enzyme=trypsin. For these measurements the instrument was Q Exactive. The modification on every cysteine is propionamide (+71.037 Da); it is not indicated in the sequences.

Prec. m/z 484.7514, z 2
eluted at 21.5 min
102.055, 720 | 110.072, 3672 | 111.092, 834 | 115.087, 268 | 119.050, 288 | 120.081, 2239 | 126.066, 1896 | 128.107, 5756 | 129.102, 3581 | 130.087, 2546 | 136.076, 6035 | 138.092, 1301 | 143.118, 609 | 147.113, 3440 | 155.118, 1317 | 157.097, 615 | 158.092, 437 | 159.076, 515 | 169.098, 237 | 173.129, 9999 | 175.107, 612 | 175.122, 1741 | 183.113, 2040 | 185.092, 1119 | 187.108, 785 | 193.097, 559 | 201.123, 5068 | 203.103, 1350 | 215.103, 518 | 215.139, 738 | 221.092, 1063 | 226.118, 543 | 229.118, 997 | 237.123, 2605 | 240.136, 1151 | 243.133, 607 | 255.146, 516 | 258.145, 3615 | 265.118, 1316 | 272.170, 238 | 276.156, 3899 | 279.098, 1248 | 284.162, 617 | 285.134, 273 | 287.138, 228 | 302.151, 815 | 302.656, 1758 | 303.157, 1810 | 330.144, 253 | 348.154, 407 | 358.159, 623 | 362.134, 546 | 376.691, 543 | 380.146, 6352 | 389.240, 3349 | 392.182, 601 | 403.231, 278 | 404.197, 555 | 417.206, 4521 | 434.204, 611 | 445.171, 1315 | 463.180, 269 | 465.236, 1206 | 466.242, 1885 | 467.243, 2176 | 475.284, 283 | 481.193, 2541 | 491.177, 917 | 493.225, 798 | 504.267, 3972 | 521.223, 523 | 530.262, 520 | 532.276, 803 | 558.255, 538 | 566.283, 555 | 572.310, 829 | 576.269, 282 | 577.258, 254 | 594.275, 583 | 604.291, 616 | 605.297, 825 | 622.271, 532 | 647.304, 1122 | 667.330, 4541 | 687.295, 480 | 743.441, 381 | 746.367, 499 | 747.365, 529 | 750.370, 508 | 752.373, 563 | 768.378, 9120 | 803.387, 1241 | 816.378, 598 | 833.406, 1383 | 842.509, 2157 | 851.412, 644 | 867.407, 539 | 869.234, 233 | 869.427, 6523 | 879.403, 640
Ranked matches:
1. VTTYDIEK (prob. 99%)
Modified residues: none
Calculated monoisotopic mass: 967.4862 Da
Precursor error: +2.1 ppm
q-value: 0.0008
Precursor neutral mass: 967.488 Da
Identified fragments: {"y1": 147.113, "y2": 276.156, "y3": 389.240, "y4": 504.267, "y5": 667.330, "y6": 768.378, "y7": 869.427, "b2": 201.123, "b4": 465.236, "y1-H2O": 129.102, "y1-NH3": 130.087, "y2-H2O": 258.145, "y6-H2O": 750.370, "y7-H2O": 851.412, "b2-H2O": 183.113, "b3-H2O": 284.162, "a2": 173.129, "int. TT-CO": 175.107, "int. TT-H2O": 185.092, "int. TT": 203.103, "int. IE-CO": 215.139, "int. DI": 229.118, "int. TY-CO": 237.123, "int. IE": 243.133, "int. TY": 265.118, "int. YD": 279.098, "int. DIE": 358.159, "int. TYD-H2O": 362.134, "int. TYD": 380.146, "int. YDI": 392.182, "int. TTYD": 481.193, "int. YDIE": 521.223, "immonium E": 102.055, "immonium Y": 136.076}